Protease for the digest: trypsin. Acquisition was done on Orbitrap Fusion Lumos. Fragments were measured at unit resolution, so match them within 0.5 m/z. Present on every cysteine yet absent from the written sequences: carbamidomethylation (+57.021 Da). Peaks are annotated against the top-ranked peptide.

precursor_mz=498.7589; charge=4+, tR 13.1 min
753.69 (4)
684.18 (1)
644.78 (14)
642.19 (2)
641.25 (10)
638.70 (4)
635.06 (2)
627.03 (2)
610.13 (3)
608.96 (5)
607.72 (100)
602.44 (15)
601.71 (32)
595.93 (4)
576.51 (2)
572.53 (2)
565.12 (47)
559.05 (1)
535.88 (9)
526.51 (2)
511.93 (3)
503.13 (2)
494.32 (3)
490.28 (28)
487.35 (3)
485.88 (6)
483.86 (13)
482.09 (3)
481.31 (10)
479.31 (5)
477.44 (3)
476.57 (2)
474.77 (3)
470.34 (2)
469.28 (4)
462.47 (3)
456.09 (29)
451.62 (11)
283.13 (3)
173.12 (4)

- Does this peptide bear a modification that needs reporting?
  No, nothing to report.

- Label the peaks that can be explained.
  494.32 (y(4)), 462.47 (y(8)(2+)), 511.93 (y(9)(2+)), 753.69 (y(13)(2+)), 565.12 (y(15)(3+)), 607.72 (y(16)(3+)), 173.12 (b(2)), 487.35 (b(5)), 485.88 (b(9)(2+)), 283.13 (b(3)-18), 469.28 (b(5)-18), 641.25 (y(17)(3+) or y(11)(2+))

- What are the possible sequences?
  ATQSVPKEEVSNNNPHLK
Match probability: 0.99

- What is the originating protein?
  GrpE protein homolog 1, mitochondrial (Grpel1, P97576), residues 121 to 138.